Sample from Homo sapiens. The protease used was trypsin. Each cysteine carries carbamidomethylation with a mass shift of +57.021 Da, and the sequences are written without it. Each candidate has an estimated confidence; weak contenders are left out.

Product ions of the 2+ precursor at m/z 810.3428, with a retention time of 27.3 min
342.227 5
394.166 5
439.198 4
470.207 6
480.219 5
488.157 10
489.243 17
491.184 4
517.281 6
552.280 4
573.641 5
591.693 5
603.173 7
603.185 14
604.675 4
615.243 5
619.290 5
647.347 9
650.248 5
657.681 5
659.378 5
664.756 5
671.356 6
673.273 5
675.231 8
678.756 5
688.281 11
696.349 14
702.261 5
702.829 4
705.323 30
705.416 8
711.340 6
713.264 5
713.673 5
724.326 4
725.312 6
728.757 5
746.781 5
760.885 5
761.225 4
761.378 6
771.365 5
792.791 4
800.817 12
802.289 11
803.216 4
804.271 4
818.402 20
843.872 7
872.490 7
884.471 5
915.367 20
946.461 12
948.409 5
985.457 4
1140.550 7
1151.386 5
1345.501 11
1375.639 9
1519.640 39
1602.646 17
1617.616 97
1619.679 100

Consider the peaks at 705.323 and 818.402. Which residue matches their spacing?
Subtraction gives 113.079, which matches the residue mass of leucine or isoleucine (L/I) (113.084).

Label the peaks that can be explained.
489.243 y4; 705.323 y6 +SE; 818.402 y7 +L; 946.461 y8 +Q; 688.281 y11^2 +Y[+79.9663]DA; 488.157 b3 +MLY[+79.9663]; 603.185 b4 +D; 802.289 b6 +AQ; 915.367 b7 +L; 1619.679 parent

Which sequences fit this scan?
MLY[+79.9663]DAQLSEEQGR
Estimated confidence: secure, 99%

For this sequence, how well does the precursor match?
The calculated value is m/z 810.3422, and the resulting error is +0.7 ppm.

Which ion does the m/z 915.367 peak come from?
What appears at m/z 915.367 is b7, namely the first 7 residues (MLYDAQL), charge 1+.